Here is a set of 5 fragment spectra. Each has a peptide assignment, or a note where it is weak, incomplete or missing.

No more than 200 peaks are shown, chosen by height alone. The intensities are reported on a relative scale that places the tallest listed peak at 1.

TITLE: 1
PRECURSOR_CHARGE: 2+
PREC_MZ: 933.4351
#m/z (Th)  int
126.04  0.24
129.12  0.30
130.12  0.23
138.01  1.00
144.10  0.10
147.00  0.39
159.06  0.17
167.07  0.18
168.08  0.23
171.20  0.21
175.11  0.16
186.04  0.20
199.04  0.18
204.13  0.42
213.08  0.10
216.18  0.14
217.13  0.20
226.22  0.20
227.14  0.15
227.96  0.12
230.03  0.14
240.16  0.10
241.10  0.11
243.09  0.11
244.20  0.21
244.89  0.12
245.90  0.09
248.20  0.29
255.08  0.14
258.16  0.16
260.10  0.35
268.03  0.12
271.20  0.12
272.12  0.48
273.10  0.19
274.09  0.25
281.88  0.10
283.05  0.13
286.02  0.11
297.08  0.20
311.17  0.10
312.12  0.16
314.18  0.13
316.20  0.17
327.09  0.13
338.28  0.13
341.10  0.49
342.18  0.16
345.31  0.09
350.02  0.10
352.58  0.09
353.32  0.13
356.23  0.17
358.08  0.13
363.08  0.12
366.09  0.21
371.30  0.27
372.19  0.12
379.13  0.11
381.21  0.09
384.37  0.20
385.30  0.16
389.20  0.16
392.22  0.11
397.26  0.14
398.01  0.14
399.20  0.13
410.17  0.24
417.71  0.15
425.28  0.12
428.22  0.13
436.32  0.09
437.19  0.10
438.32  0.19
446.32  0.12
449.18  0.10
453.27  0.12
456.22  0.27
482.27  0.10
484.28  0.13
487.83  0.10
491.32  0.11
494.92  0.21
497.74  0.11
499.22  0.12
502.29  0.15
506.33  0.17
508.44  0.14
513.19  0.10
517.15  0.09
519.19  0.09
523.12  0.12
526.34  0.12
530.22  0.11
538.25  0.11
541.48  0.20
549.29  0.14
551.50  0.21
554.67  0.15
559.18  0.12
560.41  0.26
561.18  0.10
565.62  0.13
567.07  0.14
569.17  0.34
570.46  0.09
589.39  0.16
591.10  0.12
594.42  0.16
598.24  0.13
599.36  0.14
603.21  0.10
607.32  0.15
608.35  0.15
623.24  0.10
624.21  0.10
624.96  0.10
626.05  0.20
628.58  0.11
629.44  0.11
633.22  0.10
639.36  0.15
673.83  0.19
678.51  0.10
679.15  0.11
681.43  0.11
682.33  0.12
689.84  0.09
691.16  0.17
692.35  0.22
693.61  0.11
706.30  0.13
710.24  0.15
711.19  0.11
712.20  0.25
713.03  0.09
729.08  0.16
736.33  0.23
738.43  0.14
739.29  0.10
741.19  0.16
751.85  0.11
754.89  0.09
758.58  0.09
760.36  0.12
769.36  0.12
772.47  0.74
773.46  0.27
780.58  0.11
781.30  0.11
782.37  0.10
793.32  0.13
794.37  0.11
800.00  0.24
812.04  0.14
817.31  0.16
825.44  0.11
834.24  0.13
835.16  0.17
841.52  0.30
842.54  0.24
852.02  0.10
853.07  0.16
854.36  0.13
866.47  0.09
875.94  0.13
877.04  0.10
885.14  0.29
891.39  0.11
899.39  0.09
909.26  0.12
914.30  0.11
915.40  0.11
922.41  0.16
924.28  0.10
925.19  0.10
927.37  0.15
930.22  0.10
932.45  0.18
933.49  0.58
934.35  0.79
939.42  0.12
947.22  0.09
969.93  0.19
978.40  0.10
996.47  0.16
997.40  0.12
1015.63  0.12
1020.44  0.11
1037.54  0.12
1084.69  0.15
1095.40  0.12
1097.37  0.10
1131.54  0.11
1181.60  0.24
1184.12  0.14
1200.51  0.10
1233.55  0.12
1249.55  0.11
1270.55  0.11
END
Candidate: LGTGGGGSPDKS(+79.97)PSAQELK (prob. 90%)
Modifications: phosphorylation on S12
Monoisotopic mass: 1864.8568 Da
Matched intensity: 14%
Fragment ions:
y1	147.00
b2	171.20
a3	244.20
y2	260.10
b3	272.12
b4-H2O	311.17
y3	389.20
b7-H2O	482.27
y4	517.15
b8-H2O	569.17
y7	772.47
y7 iso1	773.46
y8-H3PO4	841.52
b11	927.37
y8	939.42
b12-H3PO4	996.47
b12-H3PO4 iso1	997.40
y11-H3PO4	1181.60

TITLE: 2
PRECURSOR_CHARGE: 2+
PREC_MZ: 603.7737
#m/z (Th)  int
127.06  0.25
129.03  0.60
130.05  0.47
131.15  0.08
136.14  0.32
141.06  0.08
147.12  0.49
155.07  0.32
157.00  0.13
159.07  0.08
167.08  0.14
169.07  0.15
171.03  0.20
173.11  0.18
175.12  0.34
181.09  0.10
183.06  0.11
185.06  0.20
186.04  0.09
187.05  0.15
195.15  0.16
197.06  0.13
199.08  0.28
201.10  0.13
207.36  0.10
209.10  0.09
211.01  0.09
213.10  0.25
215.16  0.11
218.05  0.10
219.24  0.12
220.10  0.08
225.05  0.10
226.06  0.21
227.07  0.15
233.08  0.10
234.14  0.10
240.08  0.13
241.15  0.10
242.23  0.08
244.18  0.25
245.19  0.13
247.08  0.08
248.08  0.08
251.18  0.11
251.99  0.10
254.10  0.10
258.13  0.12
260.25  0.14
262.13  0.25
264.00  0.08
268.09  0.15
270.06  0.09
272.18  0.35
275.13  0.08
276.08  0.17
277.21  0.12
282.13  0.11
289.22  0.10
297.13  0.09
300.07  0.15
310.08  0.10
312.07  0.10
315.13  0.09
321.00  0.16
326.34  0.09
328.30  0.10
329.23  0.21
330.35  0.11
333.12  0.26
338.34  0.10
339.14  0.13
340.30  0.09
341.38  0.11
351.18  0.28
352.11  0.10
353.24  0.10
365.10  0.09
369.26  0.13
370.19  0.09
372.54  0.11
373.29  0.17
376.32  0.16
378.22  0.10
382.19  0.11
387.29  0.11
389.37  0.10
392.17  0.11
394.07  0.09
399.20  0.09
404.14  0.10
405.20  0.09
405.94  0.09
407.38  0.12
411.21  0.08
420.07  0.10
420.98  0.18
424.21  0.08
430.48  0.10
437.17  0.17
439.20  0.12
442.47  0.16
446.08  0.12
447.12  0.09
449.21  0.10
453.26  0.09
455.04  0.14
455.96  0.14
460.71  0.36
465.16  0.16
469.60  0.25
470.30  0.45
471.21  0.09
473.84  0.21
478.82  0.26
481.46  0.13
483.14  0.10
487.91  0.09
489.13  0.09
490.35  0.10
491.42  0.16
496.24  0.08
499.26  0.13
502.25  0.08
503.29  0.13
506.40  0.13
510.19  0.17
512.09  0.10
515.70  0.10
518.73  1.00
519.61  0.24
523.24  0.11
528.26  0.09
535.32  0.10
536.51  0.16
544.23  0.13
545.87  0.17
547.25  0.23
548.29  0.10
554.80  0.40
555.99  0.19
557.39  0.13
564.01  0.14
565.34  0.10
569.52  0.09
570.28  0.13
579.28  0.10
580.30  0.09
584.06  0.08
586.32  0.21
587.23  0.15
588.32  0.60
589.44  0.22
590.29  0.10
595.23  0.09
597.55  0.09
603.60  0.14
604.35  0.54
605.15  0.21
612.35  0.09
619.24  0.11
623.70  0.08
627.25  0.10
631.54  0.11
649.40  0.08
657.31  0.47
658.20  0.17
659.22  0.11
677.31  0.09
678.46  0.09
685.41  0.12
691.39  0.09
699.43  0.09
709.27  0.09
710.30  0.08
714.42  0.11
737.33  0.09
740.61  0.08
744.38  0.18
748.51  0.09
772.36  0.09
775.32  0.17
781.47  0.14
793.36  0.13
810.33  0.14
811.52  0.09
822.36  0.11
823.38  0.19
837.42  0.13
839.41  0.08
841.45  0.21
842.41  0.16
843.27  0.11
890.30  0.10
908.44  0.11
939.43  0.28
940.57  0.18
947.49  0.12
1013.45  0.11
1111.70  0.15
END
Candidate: LGPPSS(+79.97)PSAADK (prob. 95%)
Modifications: phosphorylation on S6
Monoisotopic mass: 1205.5329 Da
Matched intensity: 21%
Fragment ions:
y1-H2O	129.03
y1	147.12
b2	171.03
y2	262.13
b3	268.09
y3	333.12
y4	404.14
y9²⁺	470.30
y10²⁺	518.73
prec-H3PO4²⁺	554.80
y6	588.32
y6 iso1	589.44
b6	619.24
y7-H3PO4	657.31
y7-H3PO4 iso1	658.20
y8-H3PO4	744.38
y9-H3PO4	841.45
y9	939.43
y9 iso1	940.57

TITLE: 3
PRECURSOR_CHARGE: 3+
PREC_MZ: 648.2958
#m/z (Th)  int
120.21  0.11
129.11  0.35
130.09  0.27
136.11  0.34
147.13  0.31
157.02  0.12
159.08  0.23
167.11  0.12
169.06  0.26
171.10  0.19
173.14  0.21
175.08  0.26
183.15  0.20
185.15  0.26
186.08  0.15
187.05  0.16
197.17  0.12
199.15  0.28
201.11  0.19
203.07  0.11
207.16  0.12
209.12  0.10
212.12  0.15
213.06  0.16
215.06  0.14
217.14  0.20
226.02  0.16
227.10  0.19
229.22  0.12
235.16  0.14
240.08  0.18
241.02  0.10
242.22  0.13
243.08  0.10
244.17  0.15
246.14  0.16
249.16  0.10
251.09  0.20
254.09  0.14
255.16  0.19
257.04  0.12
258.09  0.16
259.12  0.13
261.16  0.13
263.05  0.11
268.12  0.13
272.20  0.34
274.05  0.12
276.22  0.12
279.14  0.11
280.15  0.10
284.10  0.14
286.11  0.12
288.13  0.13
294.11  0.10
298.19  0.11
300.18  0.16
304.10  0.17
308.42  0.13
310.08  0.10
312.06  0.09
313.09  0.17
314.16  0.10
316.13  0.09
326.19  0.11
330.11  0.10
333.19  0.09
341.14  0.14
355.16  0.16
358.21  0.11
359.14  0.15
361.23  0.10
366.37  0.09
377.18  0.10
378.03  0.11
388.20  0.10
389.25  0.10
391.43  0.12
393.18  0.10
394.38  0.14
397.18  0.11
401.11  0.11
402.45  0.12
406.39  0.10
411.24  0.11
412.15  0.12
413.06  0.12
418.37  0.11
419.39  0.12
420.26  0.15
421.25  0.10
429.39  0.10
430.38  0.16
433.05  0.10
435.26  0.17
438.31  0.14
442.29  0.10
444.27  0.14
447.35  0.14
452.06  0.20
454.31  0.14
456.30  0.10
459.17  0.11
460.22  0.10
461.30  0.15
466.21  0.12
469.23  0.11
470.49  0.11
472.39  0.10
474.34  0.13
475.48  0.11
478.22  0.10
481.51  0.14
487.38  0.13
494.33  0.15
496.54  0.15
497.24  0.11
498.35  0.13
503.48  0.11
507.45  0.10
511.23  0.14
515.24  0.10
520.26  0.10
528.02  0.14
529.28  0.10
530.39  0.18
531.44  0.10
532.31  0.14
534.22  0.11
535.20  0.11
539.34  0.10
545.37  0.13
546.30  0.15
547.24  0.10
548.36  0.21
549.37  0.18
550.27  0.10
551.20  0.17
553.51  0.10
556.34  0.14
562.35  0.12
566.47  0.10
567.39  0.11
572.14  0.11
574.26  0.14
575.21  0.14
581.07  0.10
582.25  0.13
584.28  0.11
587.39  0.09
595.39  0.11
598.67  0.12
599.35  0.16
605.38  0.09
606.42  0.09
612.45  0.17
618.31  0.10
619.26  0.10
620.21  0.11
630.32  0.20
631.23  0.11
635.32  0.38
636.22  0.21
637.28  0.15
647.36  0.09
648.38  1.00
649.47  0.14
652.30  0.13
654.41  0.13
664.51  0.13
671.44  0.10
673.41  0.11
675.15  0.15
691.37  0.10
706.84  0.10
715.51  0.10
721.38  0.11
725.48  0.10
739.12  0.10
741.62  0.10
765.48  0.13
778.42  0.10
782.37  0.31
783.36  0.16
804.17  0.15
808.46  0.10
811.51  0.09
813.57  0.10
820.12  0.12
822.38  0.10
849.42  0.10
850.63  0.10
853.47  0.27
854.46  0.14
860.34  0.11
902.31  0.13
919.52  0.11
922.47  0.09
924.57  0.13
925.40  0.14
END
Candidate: ASPHS(+79.97)SGESVAAFSLYPR (prob. 45%); alternatively ASPHSS(+79.97)GESVAAFSLYPR (prob. 25%); alternatively AS(+79.97)PHSSGESVAAFSLYPR (prob. 20%); alternatively ASPHSSGES(+79.97)VAAFSLYPR (prob. 10%)
The peaks do not settle the modification site.
Fragment ions, taking the likeliest candidate:
immonium Y	136.11
b2	159.08
y1	175.08
y2	272.20
b4	393.18
y3	435.26
y4	548.36
y5-NH3	618.31
y5	635.32
y5 iso1	636.22
y6	782.37
y6 iso1	783.36
b9-H3PO4	822.38
y7	853.47
y7 iso1	854.46
y8	924.57

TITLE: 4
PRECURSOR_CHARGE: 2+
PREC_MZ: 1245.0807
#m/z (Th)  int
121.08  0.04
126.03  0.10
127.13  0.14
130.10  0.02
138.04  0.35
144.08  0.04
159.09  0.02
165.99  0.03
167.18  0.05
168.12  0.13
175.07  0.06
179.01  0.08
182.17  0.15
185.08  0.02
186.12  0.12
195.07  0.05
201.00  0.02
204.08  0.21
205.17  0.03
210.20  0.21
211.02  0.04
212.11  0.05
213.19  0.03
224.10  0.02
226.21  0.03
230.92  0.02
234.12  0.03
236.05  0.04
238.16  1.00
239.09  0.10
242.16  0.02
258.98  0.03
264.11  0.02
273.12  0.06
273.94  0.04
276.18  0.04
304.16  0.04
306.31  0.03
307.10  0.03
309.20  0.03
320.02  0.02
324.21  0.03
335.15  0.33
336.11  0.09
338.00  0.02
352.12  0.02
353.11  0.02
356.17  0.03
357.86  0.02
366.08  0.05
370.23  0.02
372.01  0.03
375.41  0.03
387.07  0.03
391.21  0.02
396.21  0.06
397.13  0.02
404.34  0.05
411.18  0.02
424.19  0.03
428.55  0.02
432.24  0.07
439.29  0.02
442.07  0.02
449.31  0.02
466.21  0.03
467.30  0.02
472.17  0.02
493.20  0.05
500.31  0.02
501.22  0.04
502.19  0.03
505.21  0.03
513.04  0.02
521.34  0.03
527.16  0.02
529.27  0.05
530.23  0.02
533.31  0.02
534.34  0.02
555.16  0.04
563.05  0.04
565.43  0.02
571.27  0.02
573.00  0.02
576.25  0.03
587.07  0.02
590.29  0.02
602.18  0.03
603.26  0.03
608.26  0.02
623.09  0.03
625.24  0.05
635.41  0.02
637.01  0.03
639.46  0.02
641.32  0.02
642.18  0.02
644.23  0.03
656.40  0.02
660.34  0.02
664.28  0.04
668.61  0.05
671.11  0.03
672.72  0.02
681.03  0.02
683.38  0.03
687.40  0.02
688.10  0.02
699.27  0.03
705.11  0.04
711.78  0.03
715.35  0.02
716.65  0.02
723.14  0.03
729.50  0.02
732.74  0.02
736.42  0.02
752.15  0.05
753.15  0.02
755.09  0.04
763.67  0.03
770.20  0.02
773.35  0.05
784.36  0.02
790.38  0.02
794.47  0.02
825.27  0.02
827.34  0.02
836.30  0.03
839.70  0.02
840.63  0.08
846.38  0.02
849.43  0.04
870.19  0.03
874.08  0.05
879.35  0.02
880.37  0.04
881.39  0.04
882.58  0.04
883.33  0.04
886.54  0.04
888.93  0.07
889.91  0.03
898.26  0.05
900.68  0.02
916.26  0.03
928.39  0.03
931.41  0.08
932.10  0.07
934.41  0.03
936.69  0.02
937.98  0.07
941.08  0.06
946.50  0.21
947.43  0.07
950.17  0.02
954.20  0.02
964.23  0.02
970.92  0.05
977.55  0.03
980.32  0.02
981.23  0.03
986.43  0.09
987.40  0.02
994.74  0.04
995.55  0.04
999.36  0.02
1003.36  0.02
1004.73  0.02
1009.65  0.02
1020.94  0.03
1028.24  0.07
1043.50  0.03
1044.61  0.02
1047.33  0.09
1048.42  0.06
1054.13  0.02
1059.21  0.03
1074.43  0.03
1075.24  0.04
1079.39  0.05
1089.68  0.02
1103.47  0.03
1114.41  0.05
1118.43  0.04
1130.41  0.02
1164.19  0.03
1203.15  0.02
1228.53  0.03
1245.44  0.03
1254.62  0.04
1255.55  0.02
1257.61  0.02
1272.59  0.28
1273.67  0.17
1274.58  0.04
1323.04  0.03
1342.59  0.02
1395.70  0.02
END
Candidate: unidentified

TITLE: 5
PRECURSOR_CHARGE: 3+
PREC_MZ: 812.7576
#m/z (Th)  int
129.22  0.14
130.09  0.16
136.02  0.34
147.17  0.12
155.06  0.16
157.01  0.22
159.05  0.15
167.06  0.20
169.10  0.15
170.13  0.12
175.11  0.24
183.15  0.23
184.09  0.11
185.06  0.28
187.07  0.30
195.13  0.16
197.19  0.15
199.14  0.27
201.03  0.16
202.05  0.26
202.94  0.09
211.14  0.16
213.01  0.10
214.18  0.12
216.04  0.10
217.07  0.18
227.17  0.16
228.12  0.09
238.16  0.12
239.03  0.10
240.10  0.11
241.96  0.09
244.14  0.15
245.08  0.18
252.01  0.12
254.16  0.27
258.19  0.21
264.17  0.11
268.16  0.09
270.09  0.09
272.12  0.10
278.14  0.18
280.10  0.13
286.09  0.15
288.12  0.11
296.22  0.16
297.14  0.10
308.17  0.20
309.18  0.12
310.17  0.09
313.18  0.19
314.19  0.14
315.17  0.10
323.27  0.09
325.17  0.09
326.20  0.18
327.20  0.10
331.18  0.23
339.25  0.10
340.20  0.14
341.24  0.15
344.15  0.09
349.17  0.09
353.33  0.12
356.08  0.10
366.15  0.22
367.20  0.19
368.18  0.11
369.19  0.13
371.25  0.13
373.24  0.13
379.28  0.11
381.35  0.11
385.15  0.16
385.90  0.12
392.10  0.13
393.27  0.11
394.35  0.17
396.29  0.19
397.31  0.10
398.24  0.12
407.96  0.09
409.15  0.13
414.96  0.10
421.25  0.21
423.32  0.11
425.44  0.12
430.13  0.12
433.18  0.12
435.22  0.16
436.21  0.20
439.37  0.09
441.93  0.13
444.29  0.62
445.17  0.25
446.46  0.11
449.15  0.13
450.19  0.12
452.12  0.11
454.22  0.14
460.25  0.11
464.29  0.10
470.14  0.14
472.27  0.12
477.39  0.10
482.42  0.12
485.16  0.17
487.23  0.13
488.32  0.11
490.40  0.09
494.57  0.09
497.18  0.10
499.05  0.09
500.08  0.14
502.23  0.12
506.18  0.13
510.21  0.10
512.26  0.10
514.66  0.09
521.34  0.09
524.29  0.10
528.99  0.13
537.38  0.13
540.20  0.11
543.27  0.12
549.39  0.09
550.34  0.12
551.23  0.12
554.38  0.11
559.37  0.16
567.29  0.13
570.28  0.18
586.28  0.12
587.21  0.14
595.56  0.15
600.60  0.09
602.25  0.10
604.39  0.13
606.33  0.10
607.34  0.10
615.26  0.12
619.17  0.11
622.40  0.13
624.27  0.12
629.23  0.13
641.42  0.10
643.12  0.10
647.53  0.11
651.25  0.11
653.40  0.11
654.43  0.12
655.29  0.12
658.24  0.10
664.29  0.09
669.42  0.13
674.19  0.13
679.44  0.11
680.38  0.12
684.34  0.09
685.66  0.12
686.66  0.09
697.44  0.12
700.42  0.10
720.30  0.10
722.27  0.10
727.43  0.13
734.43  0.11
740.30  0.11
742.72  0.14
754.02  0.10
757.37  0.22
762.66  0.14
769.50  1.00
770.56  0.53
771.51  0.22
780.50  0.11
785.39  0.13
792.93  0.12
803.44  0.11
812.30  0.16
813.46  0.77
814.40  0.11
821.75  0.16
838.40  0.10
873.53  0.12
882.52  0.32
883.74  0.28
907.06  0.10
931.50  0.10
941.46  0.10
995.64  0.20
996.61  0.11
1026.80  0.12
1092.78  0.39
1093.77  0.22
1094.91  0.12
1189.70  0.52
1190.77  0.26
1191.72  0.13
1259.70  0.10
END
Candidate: NSEPVGLGPTQS(+79.97)PPLLPLDLGVR (prob. 75%); alternatively NSEPVGLGPT(+79.97)QSPPLLPLDLGVR (prob. 15%); alternatively NS(+79.97)EPVGLGPTQSPPLLPLDLGVR (prob. 5%)
The peaks do not settle the modification site.
Fragment ions, taking the likeliest candidate:
y1	175.11
b2	202.05
y3	331.18
y4	444.29
y4 iso1	445.17
y5	559.37
y11²⁺	595.56
b7	697.44
y7	769.50
y7 iso1	770.56
y8	882.52
y9	995.64
y9 iso1	996.61
y10	1092.78
y10 iso1	1093.77
y11	1189.70
y11 iso1	1190.77

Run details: Sample source (organism): Mus musculus. The instrument in this experiment was Orbitrap Fusion Lumos. Fragments were measured at unit resolution, so match them within 0.5 m/z.